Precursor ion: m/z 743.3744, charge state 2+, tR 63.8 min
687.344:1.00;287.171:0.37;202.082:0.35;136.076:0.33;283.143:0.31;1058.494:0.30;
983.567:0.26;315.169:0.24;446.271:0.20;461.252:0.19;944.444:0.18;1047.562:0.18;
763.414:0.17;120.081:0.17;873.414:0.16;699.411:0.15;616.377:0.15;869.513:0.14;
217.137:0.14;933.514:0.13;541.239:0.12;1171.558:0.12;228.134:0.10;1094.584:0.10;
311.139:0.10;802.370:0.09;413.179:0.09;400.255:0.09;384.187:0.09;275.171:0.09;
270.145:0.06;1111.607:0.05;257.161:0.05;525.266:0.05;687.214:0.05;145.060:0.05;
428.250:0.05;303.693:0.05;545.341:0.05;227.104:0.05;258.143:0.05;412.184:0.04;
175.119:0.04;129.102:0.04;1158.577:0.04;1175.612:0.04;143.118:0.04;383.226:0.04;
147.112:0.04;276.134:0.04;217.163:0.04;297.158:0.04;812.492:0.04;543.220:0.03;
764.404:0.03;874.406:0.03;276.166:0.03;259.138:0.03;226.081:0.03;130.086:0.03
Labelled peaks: y1 +K 147.112; y2 +Q 275.171; y3 +W 461.252; y5 +PE 687.344; y6 +D 802.370; y7 +A 873.414; y8 +A 944.444; y9 +N 1058.494; y10 +L 1171.558; b2 +SG 145.060; b3 +G 202.082; b4 +L 315.169; b5 +L 428.250; y1-H2O 129.102; y1-NH3 130.086; y2-H2O 257.161; y2-NH3 258.143; b4-H2O 297.158; b6-NH3 525.266; a4 287.171; a5 400.255; PE internal 227.104; LN internal 228.134; PEW internal 413.179; PEWQ internal 541.239
Peptide matches: {"SGGLLNAADPEWQK": 0.90}
Formula: C65H100N18O22; Precursor mass error: +5.6 ppm; Protein: Urocanate reductase (urdA, Q8DW88); Taxon: Streptococcus mutans; Observed mass: 1484.734 Da
Further peaks fit a co-eluting peptide: YFQNGIM(ox)AVGLTR, 2+, precursor 743.38. Ions: y1 175.119; y2 276.166; b2 311.139; y4 446.271; y5 545.341; y6 616.377; y7 763.414; y9 933.514; y10 1047.562; y11 1175.612

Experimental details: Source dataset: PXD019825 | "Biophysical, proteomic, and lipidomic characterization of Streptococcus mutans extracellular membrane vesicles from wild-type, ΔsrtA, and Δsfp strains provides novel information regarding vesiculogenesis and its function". Species of origin: Streptococcus mutans serotype C. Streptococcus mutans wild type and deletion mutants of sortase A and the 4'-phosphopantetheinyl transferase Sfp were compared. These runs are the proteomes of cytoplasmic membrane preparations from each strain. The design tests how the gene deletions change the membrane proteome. The sample: material: cytoplasmic membrane; medium: Terleckyj defined medium; genotype: srtA deletion. Digestion enzyme: trypsin. Source instrument: Q Exactive HF.